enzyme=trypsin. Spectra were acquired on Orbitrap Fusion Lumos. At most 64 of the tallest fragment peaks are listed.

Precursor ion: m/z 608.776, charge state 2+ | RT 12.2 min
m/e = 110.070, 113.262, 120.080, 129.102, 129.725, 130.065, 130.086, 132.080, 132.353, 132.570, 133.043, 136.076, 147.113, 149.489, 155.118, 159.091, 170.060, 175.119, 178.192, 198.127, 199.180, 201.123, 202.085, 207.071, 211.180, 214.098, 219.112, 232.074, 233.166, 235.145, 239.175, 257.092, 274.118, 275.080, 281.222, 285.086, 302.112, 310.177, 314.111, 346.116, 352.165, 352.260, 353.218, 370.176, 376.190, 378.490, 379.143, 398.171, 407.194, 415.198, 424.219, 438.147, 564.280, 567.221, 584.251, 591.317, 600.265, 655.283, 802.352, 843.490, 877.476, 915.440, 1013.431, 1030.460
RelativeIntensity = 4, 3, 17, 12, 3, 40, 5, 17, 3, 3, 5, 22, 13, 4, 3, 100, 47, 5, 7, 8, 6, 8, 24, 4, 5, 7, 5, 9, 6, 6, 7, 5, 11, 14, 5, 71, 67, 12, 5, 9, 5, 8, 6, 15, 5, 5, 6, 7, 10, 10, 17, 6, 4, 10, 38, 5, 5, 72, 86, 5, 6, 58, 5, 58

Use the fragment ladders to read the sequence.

The precursor m/z of 608.776 at charge 2+ translates to a neutral mass of 1215.537 Da.

y series, C-terminal residue first, counted from water plus a proton (19.018):
y1 147.113: +128.095 = K
y2 310.177: +163.064 = Y
y3 424.219: +114.042 = N
y4 584.251: +160.032 = C(+57.02)
y5 655.283: +71.032 = A
y6 802.352: +147.069 = F
y7 915.440: +113.088 = L/I
y8 1030.460: +115.020 = D
From the end of the y ladder to the whole peptide (MH+): 186.08 = W

Stepping through the b ions from the N-terminus, beginning from a proton (1.007):
b2 302.112: +301.105 = a gap (could be D + W, in either order)
b3 415.198: +113.086 = L/I

With a calculated mass of 1215.538 Da, WDLFAC(cam)NYK is the matched peptide. The mass differences alone cannot distinguish L from I.

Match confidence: confident, 99%
Explained peaks: 120.080 (imm F), 129.102 (y1-H2O), 130.086 (y1-NH3), 133.043 (imm C(cam)), 136.076 (imm Y), 147.113 (y1), 159.091 (imm W), 219.112 (int. FA), 232.074 (int. AC(cam)), 274.118 (a2), 275.080 (int. C(cam)N), 302.112 (b2), 310.177 (y2), 346.116 (int. AC(cam)N), 379.143 (int. FAC(cam)), 407.194 (y3-NH3), 415.198 (b3), 424.219 (y3), 438.147 (int. C(cam)NY), 567.221 (y4-NH3), 584.251 (y4), 600.265 (prec-NH3²⁺), 655.283 (y5), 802.352 (y6), 915.440 (y7), 1013.431 (y8-NH3), 1030.460 (y8)